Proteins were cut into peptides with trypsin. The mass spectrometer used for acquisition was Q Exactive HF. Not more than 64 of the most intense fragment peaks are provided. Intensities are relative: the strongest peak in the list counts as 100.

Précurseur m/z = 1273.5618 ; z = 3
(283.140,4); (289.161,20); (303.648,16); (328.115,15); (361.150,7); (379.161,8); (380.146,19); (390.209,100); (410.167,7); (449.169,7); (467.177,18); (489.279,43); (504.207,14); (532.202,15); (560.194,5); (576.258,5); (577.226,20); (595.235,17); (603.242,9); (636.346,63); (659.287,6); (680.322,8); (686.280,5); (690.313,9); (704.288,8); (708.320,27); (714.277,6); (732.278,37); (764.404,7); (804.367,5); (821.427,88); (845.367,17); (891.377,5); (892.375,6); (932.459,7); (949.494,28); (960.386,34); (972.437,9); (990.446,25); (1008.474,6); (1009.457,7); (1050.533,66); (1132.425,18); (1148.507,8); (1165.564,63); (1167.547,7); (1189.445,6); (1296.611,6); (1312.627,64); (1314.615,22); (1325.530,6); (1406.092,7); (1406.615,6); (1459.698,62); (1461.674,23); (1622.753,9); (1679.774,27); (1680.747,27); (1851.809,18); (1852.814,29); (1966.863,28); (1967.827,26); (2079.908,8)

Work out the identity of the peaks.
| m/z | ion |
|---|---|
| 289.16 | y2 |
| 390.21 | y3 |
| 489.28 | y4 |
| 636.35 | y5 |
| 764.40 | y6 |
| 821.43 | y7 |
| 949.49 | y8 |
| 1050.53 | y9 |
| 1165.56 | y10 |
| 1312.63 | y11 |
| 1459.70 | y12 |
| 1622.75 | y13 |
| 1679.77 | y14 |
| 1851.81 | y16 |
| 1966.86 | y17 |
| 2079.91 | y18 |
| 1406.09 | y25++ |
| 380.15 | b3 |
| 467.18 | b4 |
| 595.24 | b5 |
| 708.32 | b6 |
| 1008.47 | b10 |
| 1852.81 | b18 |
| 1967.83 | b19 |
| 932.46 | y8-NH3 |
| 449.17 | b4-H2O |
| 577.23 | b5-H2O |
| 690.31 | b6-H2O |
| 891.38 | b9-H2O |
| 892.38 | b9-NH3 |
| 990.45 | b10-H2O |
| 680.32 | a6 |
| 328.12 | int(PDD) |
| 361.15 | int(YSQ-H2O) |
| 379.16 | int(YSQ) |
| 532.20 | int(PDDGF) |
| 603.24 | int(PDDGFA) |

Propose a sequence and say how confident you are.
SEYSQIGGSVPDDGFAEIDGDGYFFDTQGQFVTNR, secure, 99%

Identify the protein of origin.
Glucan-binding protein A (gbpA, A0A060N4E7), residues 460 to 494; it is shared, with other genes numbering 1.

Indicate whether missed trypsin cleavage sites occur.
It has none.